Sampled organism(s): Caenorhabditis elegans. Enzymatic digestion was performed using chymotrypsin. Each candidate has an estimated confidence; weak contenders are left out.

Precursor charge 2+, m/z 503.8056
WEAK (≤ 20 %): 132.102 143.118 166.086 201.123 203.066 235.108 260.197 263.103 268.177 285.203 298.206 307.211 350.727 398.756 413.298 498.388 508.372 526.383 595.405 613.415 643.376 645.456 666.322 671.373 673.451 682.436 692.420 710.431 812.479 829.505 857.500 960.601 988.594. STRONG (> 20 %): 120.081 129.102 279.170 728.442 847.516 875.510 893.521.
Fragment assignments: y1 +L = 132.102, y2 +F = 279.170, b2 +RK = 285.203, b3 +K = 413.298, b4 +L = 526.383, b5 +S = 613.415, b5²⁺ = 307.211, b6 +D = 728.442, b7 +F = 875.510, b2-NH3 = 268.177, b4-H2O = 508.372, b5-H2O = 595.405, b5-H2O²⁺ = 298.206, b6-H2O = 710.431, b7-H2O = 857.500, a4 = 498.388, a7 = 847.516, LS internal = 201.123, SD internal = 203.066, DF-CO internal = 235.108, DF internal = 263.103, F immonium = 120.081
Likeliest peptide: RKKLSDFL (near certain, 99%)
Modified residues: none
Precursor error: -0.5 ppm
Explained intensity: 75%
Bond coverage: 6 of 7
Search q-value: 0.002
Protein match: Heat shock protein 90 (hsp-90, Q18688)
Position in protein: 427-434
Precursor neutral mass: 1005.597 Da
Specificity: one end was not made by the enzyme